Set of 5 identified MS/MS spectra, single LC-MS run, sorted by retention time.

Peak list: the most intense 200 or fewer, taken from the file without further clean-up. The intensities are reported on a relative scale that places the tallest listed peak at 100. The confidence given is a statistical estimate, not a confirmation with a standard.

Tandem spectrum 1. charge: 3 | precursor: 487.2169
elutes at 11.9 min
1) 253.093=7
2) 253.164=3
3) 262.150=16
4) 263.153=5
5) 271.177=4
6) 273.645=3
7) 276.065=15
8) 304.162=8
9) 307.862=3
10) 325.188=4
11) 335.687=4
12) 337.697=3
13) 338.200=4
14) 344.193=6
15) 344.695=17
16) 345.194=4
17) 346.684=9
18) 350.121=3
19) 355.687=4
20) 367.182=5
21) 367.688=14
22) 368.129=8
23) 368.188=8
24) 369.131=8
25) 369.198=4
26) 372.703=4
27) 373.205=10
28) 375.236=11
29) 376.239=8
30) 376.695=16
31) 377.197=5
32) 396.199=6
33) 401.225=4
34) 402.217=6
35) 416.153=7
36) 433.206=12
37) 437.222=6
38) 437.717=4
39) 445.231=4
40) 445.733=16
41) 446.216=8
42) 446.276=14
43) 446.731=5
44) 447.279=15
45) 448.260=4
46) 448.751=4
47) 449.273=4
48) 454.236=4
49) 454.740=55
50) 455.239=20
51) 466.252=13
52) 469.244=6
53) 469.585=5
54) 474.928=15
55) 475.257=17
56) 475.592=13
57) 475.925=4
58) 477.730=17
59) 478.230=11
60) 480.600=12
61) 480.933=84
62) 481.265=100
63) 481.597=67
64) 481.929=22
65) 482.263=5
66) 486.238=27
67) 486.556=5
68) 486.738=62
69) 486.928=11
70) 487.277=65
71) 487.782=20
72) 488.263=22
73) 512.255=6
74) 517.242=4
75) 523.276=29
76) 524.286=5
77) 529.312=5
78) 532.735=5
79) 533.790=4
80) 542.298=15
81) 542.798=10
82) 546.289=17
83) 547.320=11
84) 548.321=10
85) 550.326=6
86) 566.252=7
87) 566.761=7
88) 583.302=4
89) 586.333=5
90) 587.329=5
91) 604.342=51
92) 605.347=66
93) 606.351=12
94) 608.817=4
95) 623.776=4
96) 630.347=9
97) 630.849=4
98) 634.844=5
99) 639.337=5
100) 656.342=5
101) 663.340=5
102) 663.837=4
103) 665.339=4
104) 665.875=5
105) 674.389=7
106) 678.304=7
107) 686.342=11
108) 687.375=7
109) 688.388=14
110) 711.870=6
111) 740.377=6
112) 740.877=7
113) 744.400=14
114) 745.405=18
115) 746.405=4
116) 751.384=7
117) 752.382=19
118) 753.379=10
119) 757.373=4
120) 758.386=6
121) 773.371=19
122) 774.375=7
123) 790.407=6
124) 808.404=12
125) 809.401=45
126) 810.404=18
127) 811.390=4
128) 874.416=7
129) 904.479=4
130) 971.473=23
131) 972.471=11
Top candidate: NVDC(+57.02)PTSYGPGHR
Confidence: fairly high, 90%
Matched intensity: 10%
Order not shown by the fragments: N1-V2, G11-R13
Ion assignments:
y3	369.198
y8++	437.717
y4	466.252
y9-NH3++	477.730
y9-NH3++ M+1	478.230
y5	523.276
y10++	566.252
y11++	623.776
y6	686.342
y7	773.371
y7 M+1	774.375
y8	874.416
y9	971.473
y9 M+1	972.471
Apparently also in the isolation window: YGM(+15.99)GTAISR [z=2] - y2 262.150, b3 368.129, y3 375.236, y4 446.276, y5 547.320, y6 604.342, y7 751.384, y8 808.404

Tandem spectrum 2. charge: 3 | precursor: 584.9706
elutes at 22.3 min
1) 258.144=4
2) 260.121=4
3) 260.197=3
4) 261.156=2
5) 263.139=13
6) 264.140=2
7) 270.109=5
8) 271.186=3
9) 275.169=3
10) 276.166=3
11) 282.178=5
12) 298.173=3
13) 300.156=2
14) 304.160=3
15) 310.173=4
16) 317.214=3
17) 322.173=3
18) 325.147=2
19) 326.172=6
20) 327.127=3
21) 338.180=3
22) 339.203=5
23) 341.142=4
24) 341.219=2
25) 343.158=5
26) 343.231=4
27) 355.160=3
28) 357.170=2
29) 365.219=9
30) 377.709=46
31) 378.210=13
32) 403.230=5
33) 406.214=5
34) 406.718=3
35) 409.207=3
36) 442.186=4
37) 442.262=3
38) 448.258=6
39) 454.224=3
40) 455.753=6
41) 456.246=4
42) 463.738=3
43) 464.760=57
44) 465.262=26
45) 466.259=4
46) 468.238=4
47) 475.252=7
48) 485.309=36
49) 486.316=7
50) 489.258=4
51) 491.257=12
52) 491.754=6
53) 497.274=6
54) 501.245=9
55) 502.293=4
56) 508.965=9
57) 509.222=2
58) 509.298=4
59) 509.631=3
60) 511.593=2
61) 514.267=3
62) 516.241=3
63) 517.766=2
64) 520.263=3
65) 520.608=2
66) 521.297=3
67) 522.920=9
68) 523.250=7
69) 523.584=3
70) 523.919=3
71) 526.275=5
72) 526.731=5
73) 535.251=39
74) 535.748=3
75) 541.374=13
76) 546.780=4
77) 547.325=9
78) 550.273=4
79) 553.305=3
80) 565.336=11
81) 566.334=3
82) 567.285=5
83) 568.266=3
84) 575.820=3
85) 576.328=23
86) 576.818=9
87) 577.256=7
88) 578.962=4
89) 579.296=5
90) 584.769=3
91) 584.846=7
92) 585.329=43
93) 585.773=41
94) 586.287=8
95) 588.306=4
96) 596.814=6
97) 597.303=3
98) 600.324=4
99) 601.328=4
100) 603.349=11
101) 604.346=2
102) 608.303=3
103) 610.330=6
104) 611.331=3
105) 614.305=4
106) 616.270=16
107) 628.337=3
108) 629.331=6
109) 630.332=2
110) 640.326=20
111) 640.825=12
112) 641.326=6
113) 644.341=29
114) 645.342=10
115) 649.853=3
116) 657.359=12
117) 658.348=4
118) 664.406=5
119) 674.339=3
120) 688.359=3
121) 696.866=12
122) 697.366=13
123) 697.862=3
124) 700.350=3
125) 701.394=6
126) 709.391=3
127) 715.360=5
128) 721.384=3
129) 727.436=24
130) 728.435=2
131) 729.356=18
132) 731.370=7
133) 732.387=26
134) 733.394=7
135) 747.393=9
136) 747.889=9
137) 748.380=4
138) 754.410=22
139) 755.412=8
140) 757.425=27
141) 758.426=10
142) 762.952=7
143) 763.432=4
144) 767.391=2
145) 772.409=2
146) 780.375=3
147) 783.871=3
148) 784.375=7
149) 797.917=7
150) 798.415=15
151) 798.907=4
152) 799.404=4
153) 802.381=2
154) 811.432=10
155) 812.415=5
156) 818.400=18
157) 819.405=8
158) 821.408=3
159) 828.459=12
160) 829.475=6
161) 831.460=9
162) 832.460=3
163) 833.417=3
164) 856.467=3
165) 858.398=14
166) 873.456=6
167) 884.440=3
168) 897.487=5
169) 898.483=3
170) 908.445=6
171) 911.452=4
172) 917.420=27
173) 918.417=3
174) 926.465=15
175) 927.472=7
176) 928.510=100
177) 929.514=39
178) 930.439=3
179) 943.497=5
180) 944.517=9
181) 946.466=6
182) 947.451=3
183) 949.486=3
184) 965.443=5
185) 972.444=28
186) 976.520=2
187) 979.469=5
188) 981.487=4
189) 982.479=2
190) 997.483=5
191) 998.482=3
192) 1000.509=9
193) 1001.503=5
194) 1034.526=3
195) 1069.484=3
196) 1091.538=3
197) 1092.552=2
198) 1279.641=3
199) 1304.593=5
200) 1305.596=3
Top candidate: SATTLSTGHVNVAGFYK
Confidence: fairly high, 90%
Matched intensity: 10%
Order not shown by the fragments: S1-A2, T7-G8, N11-A13, G14-F15, Y16-K17
Ion assignments:
b3	260.121
y2	310.173
b4-H2O	343.158
b5-H2O	456.246
y4	514.267
y9++	517.766
precursor-H2O+++	578.962
precursor-NH3+++	579.296
y11-NH3++	588.306
y11++	596.814
y12++	640.326
y12++ M+1	640.825
y12++ M+2	641.326
y13-NH3++	688.359
y13++	696.866
y13++ M+1	697.366
y13++ M+2	697.862
y14++	747.393
y14++ M+1	747.889
y15++	797.917
y7	798.415
y8	897.487
y8 M+1	898.483
y9	1034.526
y12	1279.641
Apparently also in the isolation window: QLPVETVVER [z=2] - y2 304.160, b3 339.203, y3 403.230, y5 603.349, y6 732.387, y7 831.460, y8 928.510

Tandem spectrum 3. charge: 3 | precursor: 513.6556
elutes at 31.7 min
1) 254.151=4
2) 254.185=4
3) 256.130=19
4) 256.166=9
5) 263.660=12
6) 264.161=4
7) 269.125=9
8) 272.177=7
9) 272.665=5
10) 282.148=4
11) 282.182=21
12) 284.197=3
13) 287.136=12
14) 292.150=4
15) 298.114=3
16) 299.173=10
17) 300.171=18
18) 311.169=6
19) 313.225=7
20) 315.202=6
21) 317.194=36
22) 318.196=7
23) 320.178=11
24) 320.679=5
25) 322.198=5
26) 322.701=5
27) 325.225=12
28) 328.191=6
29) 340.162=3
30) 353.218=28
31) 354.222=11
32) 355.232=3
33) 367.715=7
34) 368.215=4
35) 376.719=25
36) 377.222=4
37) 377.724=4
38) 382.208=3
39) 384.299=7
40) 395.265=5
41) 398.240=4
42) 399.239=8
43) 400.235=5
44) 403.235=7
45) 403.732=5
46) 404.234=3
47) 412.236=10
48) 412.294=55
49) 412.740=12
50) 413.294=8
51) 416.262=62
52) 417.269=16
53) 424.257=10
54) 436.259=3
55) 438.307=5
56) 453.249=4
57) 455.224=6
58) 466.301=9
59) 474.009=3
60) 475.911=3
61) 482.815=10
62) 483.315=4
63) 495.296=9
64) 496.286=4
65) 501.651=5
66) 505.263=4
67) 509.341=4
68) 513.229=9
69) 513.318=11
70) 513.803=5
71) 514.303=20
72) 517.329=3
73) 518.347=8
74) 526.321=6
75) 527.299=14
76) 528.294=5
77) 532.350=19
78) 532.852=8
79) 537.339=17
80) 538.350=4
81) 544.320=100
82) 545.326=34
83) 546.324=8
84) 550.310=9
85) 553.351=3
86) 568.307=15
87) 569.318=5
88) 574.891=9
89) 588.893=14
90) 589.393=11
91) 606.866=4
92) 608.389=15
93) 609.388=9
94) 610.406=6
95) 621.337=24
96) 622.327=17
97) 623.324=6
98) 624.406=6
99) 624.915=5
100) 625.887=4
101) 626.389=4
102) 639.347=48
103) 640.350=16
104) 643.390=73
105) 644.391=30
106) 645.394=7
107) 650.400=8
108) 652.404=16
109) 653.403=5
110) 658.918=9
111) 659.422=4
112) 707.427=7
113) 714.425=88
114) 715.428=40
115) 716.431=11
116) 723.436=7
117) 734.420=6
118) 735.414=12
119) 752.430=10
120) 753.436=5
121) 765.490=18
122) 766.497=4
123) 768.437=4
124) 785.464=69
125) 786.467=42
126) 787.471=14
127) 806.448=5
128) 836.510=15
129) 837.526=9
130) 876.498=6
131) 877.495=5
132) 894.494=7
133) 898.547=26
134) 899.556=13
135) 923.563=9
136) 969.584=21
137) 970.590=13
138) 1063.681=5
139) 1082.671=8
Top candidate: KLAVPVKLDVLASSV
Confidence: fairly high, 90%
Matched intensity: 10%
Order not shown by the fragments: K1-A3, V6-D9, S13-V15
Ion assignments:
y3	292.150
b3	313.225
a4	384.299
b4-NH3	395.265
b4	412.294
b4 M+1	413.294
b9++	482.815
b9++ M+1	483.315
b5	509.341
b10++	532.350
b10++ M+1	532.852
b11++	588.893
b11++ M+1	589.393
b12++	624.406
b13-H2O++	658.918
b13-H2O++ M+1	659.422
b10	1063.681
Apparently also in the isolation window: NTAPAIALAAVQVAAR [z=3] - b3 287.136, y3 317.194, y4 416.262, b5 455.224, y5 544.320, b6 568.307, b7 639.347, y6 643.390, y7 714.425, b8 752.430, y8 785.464, y9 898.547, y10 969.584, y11 1082.671

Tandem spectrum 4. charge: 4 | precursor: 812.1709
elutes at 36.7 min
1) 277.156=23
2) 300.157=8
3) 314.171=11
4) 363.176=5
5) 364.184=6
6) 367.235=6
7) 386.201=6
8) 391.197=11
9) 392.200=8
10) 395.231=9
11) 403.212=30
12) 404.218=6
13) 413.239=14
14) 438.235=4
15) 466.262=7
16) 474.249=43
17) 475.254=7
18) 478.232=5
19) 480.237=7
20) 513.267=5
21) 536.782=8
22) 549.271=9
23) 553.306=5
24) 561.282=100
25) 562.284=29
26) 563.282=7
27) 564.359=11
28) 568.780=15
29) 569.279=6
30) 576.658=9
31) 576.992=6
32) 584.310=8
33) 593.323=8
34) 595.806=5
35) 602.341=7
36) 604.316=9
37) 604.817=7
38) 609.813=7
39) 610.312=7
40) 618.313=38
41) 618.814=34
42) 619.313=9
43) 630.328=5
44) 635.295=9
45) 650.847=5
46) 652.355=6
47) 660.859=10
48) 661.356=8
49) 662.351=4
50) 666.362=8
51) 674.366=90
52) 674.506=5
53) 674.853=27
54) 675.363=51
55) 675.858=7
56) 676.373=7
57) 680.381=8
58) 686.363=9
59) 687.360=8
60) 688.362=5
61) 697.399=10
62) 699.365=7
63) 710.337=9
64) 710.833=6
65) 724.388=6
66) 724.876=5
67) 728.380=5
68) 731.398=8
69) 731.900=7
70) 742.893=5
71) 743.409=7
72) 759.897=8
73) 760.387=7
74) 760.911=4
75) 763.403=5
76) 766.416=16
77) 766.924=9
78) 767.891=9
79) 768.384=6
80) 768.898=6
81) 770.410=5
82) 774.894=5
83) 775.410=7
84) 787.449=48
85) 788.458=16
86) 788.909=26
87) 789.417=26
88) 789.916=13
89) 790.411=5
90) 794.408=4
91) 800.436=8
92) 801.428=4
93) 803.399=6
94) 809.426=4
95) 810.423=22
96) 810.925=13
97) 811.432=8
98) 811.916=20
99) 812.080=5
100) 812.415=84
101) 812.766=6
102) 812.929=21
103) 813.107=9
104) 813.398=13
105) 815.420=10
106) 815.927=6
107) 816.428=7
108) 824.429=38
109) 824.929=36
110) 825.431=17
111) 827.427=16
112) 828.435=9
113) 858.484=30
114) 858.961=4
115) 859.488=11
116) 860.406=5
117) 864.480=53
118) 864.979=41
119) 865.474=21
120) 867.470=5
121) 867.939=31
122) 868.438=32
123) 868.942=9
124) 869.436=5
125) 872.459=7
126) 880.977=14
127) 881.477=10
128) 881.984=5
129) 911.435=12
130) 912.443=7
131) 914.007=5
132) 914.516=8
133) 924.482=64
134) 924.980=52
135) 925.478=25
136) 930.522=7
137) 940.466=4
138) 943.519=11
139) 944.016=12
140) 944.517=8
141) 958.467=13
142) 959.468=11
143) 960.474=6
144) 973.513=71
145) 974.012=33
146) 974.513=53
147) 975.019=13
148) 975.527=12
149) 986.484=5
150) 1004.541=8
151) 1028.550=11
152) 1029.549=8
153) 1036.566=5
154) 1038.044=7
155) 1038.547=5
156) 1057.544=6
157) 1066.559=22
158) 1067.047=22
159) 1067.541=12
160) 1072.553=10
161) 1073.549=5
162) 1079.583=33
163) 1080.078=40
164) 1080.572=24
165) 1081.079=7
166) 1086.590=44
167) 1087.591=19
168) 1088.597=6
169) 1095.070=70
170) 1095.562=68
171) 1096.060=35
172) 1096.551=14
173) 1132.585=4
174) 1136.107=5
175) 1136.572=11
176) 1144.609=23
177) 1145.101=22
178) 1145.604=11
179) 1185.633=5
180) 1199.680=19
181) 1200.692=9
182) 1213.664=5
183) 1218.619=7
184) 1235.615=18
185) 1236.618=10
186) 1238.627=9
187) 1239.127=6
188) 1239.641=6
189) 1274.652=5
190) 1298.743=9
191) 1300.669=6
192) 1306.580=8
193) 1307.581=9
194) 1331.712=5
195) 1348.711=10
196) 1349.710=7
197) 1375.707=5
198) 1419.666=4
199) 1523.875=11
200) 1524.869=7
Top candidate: ELAVASGAAGMVGGQVLDTAEDRPSALDYLIR
Confidence: high, 99%
Matched intensity: 25%
Order not shown by the fragments: E1-A3, A5-A8, Q15-V16, E21-D22, R23-D28, Y29-R32
Ion assignments:
internal ALD	300.157
b3	314.171
b4-H2O	395.231
b4	413.239
b5-H2O	466.262
b6-H2O	553.306
y4	564.359
y10++	602.341
y11-H2O++	650.847
y5-NH3	662.351
b8	699.365
y12++	724.388
y13++	759.897
y21+++	763.403
b9	770.410
y14-H2O++	801.428
b10-H2O	809.426
y14++	810.423
y14++ M+1	810.925
y14++ M+2	811.432
b10	827.427
b10 M+1	828.435
y15++	867.939
y15++ M+1	868.438
y15++ M+2	868.942
y15++ M+3	869.436
y16++	924.482
y16++ M+1	924.980
y16++ M+2	925.478
b11-H2O	940.466
b11	958.467
b11 M+1	959.468
b11 M+2	960.474
y18++	1038.044
y18++ M+1	1038.547
b12	1057.544
y19++	1066.559
y20++	1095.070
y20++ M+1	1095.562
y20++ M+2	1096.060
y21-NH3++	1136.107
y21++	1144.609
y21++ M+1	1145.101
y21++ M+2	1145.604
b26-H2O++	1218.619
y23++	1238.627
y23++ M+1	1239.127
y25-H2O++	1300.669
Apparently also in the isolation window: YLSGQPHQPQVLLDALISAPMR [z=3] - b2 277.156, y3 403.212, y4 474.249, b5 549.271, y5 561.282, y6 674.366, y7 787.449, y8 858.484, b8 911.435, y9 973.513, y11 1199.680, b11 1235.615, b12 1348.711, y14 1523.875

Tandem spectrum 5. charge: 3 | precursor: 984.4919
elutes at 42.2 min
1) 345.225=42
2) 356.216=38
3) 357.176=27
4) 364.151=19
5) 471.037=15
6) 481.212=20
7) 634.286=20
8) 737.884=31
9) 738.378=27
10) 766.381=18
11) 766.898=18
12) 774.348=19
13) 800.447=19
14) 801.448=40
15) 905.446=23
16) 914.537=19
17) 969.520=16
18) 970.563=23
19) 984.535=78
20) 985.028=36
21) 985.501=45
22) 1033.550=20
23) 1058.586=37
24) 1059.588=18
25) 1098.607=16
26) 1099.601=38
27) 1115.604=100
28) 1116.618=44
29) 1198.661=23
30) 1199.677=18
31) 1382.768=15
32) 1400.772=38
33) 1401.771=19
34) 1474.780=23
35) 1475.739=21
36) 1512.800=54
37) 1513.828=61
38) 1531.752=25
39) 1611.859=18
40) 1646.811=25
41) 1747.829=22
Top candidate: AYEAAGASAISVLTDGPDFGGSLEDLVAVR
Confidence: fairly high, 90%
Matched intensity: 39%
Order not shown by the fragments: A1-E3, A4-A7, S8-I10, S11-L13, P17-F19, G21-S22, E24-V27, A28-R30
Ion assignments:
y3	345.225
b3	364.151
b7	634.286
y14++	737.884
y15++	766.381
b9-H2O	774.348
y7	801.448
b10	905.446
y8	914.537
y10	1058.586
y10 M+1	1059.588
y11	1115.604
y14	1474.780
y15	1531.752
y16	1646.811
y17	1747.829

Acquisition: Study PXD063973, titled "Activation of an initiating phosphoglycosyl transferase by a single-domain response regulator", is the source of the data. The biological source of the sample is Myxococcus xanthus DK 1622. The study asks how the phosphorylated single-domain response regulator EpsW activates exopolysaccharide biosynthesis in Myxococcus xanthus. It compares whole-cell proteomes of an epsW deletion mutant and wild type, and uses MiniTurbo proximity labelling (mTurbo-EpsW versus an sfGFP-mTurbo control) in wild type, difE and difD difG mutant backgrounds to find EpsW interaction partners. Cells grown exponentially in 1% CTT broth; whole-cell SLS lysis, trypsin digest and DIA, or biotin labelling, streptavidin pull-down and on-bead digest with DDA; nanoLC C18, Orbitrap Exploris 480, HCD. Experimental condition: strain: DK1622 background; material: cells. Digestion of the proteins employed trypsin. The measurements used Orbitrap Exploris 480 as the mass spectrometer and HCD for fragmentation.